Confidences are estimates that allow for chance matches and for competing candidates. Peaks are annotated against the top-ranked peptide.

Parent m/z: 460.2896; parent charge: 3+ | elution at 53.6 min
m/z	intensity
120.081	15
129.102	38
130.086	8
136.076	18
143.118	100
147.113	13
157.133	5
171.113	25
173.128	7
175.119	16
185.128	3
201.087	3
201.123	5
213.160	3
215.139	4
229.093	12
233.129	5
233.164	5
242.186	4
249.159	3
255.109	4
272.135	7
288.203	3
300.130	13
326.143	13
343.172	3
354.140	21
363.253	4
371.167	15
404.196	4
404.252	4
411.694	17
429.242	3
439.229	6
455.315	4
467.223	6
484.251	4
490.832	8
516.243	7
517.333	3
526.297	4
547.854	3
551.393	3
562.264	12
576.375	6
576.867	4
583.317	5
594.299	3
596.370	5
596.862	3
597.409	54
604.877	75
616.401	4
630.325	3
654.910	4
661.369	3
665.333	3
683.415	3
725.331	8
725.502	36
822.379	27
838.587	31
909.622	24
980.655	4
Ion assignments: 175.119 y1+, 288.203 y2+, 597.409 y5+, 725.502 y6+, 363.253 y6++, 838.587 y7+, 909.622 y8+, 455.315 y8++, 980.655 y9+, 490.832 y9++, 547.854 y10++, 604.877 y12++, 171.113 b2+, 596.370 y12-NH3++, 143.118 a2+, 157.133 internal-AI-CO, 185.128 internal-AI, 213.160 internal-LV, 229.093 internal-GGN, 242.186 internal-IK, 300.130 internal-GGNA
Assignment: AVGGNAAIKPLVIR, very strong
Error: +1.0 ppm
Backbone bonds with an ion: 9 of 13
Measured neutral mass: 1377.847 Da
Order taken from the database: A1-V2, P10-V12

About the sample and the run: Enzymatic digestion was performed using trypsin. These are HCD spectra.